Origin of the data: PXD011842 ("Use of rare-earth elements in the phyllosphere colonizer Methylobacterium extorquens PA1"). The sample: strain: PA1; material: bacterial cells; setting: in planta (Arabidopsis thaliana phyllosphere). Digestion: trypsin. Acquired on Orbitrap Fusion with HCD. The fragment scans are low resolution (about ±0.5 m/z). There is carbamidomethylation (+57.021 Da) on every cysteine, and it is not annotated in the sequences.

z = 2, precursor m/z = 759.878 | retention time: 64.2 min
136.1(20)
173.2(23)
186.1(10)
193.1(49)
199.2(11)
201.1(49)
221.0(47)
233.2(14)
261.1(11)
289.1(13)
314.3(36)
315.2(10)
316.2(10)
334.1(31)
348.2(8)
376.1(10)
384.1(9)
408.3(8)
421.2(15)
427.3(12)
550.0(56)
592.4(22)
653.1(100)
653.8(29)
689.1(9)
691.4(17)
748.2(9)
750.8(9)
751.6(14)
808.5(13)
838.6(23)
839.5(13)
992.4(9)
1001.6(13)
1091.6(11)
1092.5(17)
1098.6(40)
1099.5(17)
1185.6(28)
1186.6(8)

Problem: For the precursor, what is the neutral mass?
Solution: 1517.741 Da, which is the difference m/z − 1.00728 multiplied by 2.

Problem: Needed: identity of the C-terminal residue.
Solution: It is lysine (K).

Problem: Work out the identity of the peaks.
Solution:
  592.4 y5
  691.4 y6
  838.6 y7
  1001.6 y8
  1098.6 y9
  550.0 y9++
  1185.6 y10
  221.0 b2
  334.1 b3
  421.2 b4
  316.2 b3-H2O
  193.1 a2
  750.8 precursor-H2O++
  136.1 immonium Y
  839.5 y7 M+1
  1099.5 y9 M+1
  1186.6 y10 M+1

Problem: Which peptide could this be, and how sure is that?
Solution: GYLSPYFVTNTEK
Match probability: 99%
Close rivals: none

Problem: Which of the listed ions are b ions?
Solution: b2, b3 and b4.

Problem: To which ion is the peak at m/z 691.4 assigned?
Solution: m/z 691.4 is identified as y6, representing the last 6 residues (VTNTEK), charge 1+.

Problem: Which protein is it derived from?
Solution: Chaperonin GroEL (groEL, B7KWC1), residues 198 to 210.